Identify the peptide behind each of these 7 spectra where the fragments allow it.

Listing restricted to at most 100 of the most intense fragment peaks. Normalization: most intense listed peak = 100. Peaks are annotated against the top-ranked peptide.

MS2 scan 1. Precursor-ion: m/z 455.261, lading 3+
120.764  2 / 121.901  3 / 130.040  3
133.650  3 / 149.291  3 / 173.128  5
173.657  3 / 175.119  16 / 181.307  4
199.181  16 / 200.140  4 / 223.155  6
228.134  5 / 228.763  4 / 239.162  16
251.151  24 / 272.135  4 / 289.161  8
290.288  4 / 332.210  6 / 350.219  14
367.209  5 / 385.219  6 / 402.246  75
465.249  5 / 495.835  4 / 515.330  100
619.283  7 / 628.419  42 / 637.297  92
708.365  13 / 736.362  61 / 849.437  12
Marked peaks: nothing assigned
Proposed peptide: unidentified

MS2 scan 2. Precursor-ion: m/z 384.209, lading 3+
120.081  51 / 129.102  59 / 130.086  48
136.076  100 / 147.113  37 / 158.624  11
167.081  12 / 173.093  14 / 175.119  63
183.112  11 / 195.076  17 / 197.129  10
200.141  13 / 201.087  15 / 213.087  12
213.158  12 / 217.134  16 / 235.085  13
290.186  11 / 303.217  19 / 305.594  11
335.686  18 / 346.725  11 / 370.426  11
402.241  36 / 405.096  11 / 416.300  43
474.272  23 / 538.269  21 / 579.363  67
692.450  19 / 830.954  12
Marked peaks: immonium Y 136.076 | y4 579.363 | y1 175.119 | y3 416.300 | y6-H2O++ 402.241 | y5 692.450 | y2 303.217 | internal EA 201.087 | internal EA-CO 173.093 | y3-NH3++ 200.141 | y5++ 346.725 | y4++ 290.186
Proposed peptide: EEAELYLKR 0.80; or EEAEIYLKR 0.05; or other 0.15

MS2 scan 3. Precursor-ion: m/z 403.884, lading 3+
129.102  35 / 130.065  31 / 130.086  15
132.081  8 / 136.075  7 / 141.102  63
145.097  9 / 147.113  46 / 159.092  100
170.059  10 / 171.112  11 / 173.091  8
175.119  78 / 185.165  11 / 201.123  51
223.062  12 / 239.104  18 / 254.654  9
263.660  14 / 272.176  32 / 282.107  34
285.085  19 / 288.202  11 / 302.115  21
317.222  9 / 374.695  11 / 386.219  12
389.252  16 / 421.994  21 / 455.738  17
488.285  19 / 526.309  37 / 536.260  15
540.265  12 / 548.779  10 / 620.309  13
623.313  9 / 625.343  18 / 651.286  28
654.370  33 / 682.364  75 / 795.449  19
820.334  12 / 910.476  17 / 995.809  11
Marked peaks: immonium W 159.092 | y6 682.364 | y1 147.113 | y1-H2O 129.102 | a2 272.176 | y4 488.285 | y7 795.449 | y5 625.343 | y8++ 455.738 | y8 910.476 | y1-NH3 130.086 | y9-NH3++ 540.265 | y9++ 548.779
Proposed peptide: LWDLGHNNIK 0.99
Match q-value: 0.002
Order not fixed by the main ion series: N7-I9

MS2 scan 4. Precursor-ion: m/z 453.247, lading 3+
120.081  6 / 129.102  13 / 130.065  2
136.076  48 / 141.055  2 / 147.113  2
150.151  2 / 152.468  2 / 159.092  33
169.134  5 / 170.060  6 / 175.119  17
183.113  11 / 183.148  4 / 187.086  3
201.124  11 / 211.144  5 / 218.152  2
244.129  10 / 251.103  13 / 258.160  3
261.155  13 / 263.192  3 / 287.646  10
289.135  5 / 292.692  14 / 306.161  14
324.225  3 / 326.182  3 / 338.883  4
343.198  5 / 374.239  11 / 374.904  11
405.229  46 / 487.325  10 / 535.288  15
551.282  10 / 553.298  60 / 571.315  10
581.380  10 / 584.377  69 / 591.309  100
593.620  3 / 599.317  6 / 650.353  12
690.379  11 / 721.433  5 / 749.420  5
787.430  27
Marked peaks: y4 591.309 | b5-H2O 553.298 | y3 405.229 | immonium W 159.092 | y6 787.430 | y1 175.119 | y2 306.161 | b6-H2O 650.353 | y5 690.379 | a2 201.124 | y4-NH3++ 287.646 | internal DK 244.129 | b5 571.315 | b7-H2O 749.420 | y2-NH3 289.135 | internal VDK 343.198
Proposed peptide: EVDKVPVWVMR 0.95
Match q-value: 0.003
Order not fixed by the main ion series: E1-V5

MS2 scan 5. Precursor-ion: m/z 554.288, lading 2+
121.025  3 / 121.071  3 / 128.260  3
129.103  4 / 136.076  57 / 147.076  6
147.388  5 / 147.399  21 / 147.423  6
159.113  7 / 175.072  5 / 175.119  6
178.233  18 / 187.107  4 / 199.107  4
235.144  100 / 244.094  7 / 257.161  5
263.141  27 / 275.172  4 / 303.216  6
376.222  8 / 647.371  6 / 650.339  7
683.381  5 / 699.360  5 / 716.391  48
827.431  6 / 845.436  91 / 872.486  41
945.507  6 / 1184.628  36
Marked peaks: nothing assigned
Proposed peptide: no confident match

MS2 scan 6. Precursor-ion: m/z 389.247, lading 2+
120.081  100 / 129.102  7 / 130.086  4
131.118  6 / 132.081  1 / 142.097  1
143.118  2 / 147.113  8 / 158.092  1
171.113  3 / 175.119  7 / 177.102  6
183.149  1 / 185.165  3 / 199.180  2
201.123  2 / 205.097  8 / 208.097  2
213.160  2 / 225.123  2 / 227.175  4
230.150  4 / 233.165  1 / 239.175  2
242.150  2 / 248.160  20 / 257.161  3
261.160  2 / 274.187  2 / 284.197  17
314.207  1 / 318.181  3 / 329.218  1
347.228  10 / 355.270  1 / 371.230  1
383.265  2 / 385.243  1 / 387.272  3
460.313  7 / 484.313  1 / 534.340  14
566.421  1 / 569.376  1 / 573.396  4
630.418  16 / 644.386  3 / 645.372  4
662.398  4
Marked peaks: immonium F 120.081 | y2 248.160 | internal GLL 284.197 | y6 630.418 | y3 347.228 | y1 147.113 | b2 205.097 | y1-H2O 129.102 | y4 460.313 | a2 177.102 | y5 573.396 | y2-H2O 230.150 | y1-NH3 130.086 | internal LL 227.175 | b3 318.181 | internal GL 171.113 | internal LV-CO 185.165 | internal LV 213.160 | internal LL-CO 199.180 | internal VT 201.123 | internal GLLV 383.265 | internal GL-CO 143.118 | internal LVT 314.207 | y3-H2O 329.218
Proposed peptide: FGLLVTK 0.95
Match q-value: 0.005
Order not fixed by the main ion series: none

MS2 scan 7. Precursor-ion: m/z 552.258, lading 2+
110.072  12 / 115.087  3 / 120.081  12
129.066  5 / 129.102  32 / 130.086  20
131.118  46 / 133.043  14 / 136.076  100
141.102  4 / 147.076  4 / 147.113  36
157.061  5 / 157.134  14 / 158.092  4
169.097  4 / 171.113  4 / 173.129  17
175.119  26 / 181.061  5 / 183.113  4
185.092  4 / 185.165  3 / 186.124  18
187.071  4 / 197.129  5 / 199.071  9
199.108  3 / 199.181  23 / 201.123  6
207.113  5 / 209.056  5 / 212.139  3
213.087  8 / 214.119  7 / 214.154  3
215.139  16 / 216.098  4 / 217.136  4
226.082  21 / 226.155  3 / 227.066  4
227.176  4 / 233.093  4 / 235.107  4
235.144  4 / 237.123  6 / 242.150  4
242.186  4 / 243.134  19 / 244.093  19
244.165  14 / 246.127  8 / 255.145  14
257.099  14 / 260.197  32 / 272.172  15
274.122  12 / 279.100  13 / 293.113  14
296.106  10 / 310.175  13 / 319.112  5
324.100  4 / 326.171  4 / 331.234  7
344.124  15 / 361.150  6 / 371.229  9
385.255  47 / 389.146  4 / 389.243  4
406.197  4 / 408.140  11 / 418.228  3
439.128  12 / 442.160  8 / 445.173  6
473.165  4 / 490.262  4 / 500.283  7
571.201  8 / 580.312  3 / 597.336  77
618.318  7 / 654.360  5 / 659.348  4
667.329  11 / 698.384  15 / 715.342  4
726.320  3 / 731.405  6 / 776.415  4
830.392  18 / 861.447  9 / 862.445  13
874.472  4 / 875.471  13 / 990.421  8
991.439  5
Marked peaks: immonium Y 136.076 | y1 147.113 | y1-H2O 129.102 | y2 260.197 | y1-NH3 130.086 | y6 830.392 | immonium C(cam) 133.043 | b2 274.122 | internal C[+57.0215]YD 439.128 | internal DYE 408.140 | y5 667.329 | y3-H2O 371.229 | internal YDY 442.160 | a2 246.127 | y7 990.421 | internal YDYE 571.201 | y2-H2O 242.186 | y3 389.243 | internal YEL 406.197
Proposed peptide: LC[+57.0215]YDYELK 0.90
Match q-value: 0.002
Order not fixed by the main ion series: D4-Y5

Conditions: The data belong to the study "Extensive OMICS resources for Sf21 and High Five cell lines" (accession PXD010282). Species listed for the study: Spodoptera frugiperda and Trichoplusia ni. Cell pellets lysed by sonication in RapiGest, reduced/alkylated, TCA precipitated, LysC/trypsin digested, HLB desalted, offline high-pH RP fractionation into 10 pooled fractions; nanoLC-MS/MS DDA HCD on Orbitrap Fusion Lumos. The digesting enzyme was trypsin. Fragment m/z values are singly charged equivalents where a charge could be assigned, and as recorded otherwise.